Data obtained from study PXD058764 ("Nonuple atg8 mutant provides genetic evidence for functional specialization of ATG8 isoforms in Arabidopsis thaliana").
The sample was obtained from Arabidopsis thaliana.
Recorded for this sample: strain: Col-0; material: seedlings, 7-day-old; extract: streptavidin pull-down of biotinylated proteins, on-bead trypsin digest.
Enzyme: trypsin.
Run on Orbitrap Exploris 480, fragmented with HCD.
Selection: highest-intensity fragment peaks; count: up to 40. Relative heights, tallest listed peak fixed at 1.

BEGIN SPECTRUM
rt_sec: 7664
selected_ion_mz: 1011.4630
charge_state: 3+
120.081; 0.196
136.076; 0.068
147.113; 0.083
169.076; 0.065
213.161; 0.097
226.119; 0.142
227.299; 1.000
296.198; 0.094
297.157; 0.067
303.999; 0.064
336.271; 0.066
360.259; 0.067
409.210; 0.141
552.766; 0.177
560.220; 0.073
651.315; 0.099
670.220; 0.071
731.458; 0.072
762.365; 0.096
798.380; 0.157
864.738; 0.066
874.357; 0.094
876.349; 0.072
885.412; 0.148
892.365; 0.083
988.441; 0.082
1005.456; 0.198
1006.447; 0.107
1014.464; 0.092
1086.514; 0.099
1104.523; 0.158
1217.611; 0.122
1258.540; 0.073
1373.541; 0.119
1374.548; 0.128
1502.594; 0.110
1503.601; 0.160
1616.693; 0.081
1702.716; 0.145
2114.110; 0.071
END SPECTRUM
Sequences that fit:
1. ENKEDFEIVLISLEDDEESFNQDFK (confidence 99%)
Modified residues: none
Chemical formula: C133H198N30O51
Monoisotopic mass: 3031.3822 Da
Precursor mass error: -5.0 ppm
Intensity explained: 54%
Cleavages seen: 14 of 24
Fragment matches: 1005.46 b8+; 120.08 imm. F; 552.77 b9++; 1503.60 y12+ iso1; 1104.52 b9+; 798.38 y6+; 885.41 y7+; 1702.72 y14+; 409.21 y3+; 1374.55 y11+ iso1; 1217.61 b10+; 1373.54 y11+; 1502.59 y12+; 651.32 y5+; 1086.51 b9-H2O+; 213.16 internal IV; 874.36 b7-H2O+; 1014.46 y8+; 147.11 y1+; 892.37 b7+; 988.44 b8-NH3+; 1258.54 y10+